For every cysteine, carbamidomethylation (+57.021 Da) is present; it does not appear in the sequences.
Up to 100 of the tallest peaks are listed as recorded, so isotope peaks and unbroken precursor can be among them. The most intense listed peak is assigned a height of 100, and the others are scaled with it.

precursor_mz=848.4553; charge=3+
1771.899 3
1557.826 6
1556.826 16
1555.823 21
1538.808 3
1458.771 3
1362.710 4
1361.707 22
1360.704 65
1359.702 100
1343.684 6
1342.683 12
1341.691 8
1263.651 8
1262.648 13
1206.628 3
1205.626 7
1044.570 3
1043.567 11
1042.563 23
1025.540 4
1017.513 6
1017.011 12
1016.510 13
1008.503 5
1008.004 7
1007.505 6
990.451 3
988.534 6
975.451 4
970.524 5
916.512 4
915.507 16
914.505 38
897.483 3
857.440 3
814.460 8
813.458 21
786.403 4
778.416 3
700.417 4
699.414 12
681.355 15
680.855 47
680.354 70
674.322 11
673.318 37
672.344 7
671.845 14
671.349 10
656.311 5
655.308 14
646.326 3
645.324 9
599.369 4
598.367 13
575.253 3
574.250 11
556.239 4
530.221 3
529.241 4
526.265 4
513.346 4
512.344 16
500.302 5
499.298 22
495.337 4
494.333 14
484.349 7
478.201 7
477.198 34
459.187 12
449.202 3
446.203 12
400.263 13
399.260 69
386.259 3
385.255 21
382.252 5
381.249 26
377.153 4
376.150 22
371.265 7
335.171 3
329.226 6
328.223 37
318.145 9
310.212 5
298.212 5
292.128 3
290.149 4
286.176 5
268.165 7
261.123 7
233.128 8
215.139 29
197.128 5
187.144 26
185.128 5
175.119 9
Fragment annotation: y1 +R 175.119, y3 +PL 385.255, y4 +N 499.298, y5 +V 598.367, y6 +T 699.414, y7 +N 813.458, y8 +T 914.505, y9 +Q 1042.563, y10 +Y 1205.626, y11 +G 1262.648, y12 +P 1359.702, y12(2+) 680.354, y13 +V 1458.771, y14 +P 1555.823, y14(2+) 778.416, y16 +DT 1771.899, y18(2+) +PY 1016.510, b2 +TI 215.139, b3 +L 328.223, b4 +A 399.260, b5 +I 512.344, b9 988.534, y8-NH3 897.483, y9-NH3 1025.540, y12-H2O 1341.691, y12-NH3 1342.683, y12-H2O(2+) 671.349, y12-NH3(2+) 671.845, y14-NH3 1538.808, y18-H2O(2+) 1007.505, b2-H2O 197.128, b3-H2O 310.212, b4-H2O 381.249, b5-H2O 494.333, b9-H2O 970.524, a2 187.144, a4 371.265, a5 484.349, int. LA 185.128, int. PY-CO 233.128, int. PY 261.123, int. YQ 292.128, int. ILA 298.212, int. PGY 318.145, int. PYD 376.150, int. PGYQ 446.203, int. PYDT 477.198, int. PYDTP 574.250, int. PYDTPV 673.318, b3 iso1 329.226, int. PYD iso1 377.153, b4-H2O iso1 382.252, y3 iso1 386.259, b4 iso1 400.263, int. PYDT iso1 478.201, b5-H2O iso1 495.337, y4 iso1 500.302, b5 iso1 513.346, int. PYDTP iso1 575.253, y5 iso1 599.369, y12-NH3(2+) iso1 672.344, int. PYDTPV iso1 674.322, y12(2+) iso1 680.855, y12(2+) iso2 681.355, y6 iso1 700.417, y7 iso1 814.460, y8 iso1 915.507, y8 iso2 916.512, y18-H2O(2+) iso1 1008.004, y18-H2O(2+) iso2 1008.503, y18(2+) iso1 1017.011, y18(2+) iso2 1017.513, y9 iso1 1043.567, y9 iso2 1044.570, y10 iso1 1206.628, y11 iso1 1263.651, y12-NH3 iso1 1343.684, y12 iso1 1360.704, y12 iso2 1361.707, y12 iso3 1362.710, y14 iso1 1556.826, y14 iso2 1557.826
Sequences that fit:
- TILAIPYDTPVPGYQTNTVNPLR (0.99)
Modified residues: none
Chemical formula: C116H183N29O35
Calculated monoisotopic mass: 2542.3431 Da
Mass error: +0.4 ppm
Bonds covered: 18 of 22
Species: Synechocystis sp.
Order not fixed by the main ion series: T1-I2, P6-Y7, D8-T9, P21-L22

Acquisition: Organism(s): Synechocystis sp. PCC 6803 substr. GT-I. The sample: strain: PCC 6803 substrain GT-I; material: cells; medium: BG-11; setting: turbidostat photobioreactor, artificial day-night light regime, 7% CO2. Digestion of the proteins employed trypsin. Instrument used: Q Exactive HF. Fragmentation used: HCD.